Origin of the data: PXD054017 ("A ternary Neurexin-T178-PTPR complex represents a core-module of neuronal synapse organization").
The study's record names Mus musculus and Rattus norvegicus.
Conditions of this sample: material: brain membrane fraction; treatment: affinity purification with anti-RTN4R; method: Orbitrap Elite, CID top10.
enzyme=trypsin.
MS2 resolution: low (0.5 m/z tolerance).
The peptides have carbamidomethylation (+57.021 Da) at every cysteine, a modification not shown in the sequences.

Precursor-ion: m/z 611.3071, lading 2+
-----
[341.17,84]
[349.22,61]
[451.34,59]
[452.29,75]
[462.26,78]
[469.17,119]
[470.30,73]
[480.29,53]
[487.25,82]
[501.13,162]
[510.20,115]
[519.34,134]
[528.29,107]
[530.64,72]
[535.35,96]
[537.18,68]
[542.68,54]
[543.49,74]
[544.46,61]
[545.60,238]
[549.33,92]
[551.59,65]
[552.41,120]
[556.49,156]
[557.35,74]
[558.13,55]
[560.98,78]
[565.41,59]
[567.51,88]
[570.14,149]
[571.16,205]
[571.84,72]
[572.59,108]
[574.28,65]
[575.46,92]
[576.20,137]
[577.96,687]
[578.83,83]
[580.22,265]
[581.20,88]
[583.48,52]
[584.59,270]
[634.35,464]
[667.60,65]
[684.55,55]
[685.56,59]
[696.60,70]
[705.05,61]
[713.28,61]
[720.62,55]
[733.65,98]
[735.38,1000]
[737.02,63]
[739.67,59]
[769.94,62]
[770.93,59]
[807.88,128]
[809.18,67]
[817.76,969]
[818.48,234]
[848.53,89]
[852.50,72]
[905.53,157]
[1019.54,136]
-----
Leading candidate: TTNGLTN[Deamidated]GLSSR
How sure: 99%
Modified residues: deamidation on N7
Elemental formula: C48H84N16O21
Monoisotopic mass: 1220.5997 Da
Precursor error: -0.0 ppm
Explained intensity: 26%
Backbone bonds with an ion: 8 of 11
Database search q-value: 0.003
Protein: Pleckstrin homology domain-containing family A member 6 (Plekha6, Q7TQG1)
Protein's organism: Mus musculus
Stretches of unproven order: S10-R12
Annotated peaks: 349.22 (y3); 462.26 (y4); 487.25 (b5); 510.20 (y10++); 519.34 (y5); 634.35 (y6); 735.38 (y7); 848.53 (y8); 905.53 (y9); 1019.54 (y10)